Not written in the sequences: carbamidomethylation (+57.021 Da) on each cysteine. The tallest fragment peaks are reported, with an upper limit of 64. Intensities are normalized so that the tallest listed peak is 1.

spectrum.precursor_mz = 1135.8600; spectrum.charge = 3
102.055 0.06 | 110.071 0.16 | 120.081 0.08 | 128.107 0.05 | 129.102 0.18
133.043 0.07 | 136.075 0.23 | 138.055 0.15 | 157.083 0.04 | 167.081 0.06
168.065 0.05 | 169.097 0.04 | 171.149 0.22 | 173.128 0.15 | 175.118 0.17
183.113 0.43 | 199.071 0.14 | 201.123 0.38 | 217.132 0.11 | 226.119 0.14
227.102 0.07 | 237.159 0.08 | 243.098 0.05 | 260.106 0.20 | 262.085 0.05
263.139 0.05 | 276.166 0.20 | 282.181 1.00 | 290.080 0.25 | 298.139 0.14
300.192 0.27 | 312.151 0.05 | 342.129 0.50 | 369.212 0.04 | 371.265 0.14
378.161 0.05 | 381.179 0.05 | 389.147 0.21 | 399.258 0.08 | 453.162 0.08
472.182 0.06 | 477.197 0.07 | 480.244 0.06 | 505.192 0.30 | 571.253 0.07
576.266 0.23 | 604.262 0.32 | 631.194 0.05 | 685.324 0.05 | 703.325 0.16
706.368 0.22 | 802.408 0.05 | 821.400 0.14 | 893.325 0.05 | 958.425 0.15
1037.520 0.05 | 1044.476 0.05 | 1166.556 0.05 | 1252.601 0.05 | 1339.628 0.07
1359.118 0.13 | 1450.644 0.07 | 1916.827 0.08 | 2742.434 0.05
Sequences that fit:
- VTVVCEPEDYVVVSTEMQSSESKDTSLETR isolated at M+1: fairly high, 90%
Formula: C141H230N36O57S2
Share of listed intensity explained: 68%
Backbone bonds with an ion: 11 of 29
Protein match: Bifunctional purine biosynthesis protein ATIC (ATIC, P31939)
Organism: Homo sapiens
Peak labels:
102.055: imm(E)
133.043: imm(C(cam))
136.075: imm(Y)
173.128: a2
175.118: y1
183.113: b2-H2O
201.123: b2
227.102: internal-EP
260.106: internal-VC
262.085: internal-CE-CO
263.139: internal-YV
276.166: y2
282.181: b3-H2O
290.080: internal-CE
300.192: b3
342.129: internal-PED
371.265: a4
389.147: internal-VCE
399.258: b4
505.192: internal-PEDY
604.262: internal-PEDYV
703.325: internal-PEDYVV
706.368: y6
821.400: y7
958.425: y17^2+
1252.601: y11
1339.628: y12
1359.118: y24^2+
1450.644: y13-NH3

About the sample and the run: The biological source of the sample is Homo sapiens. The sample: material: peripheral blood mononuclear cells; treatment: untreated control; extract: cytoplasmic proteins; method: LC-MS/MS, Q Exactive. The proteins were cleaved with trypsin. These are HCD spectra.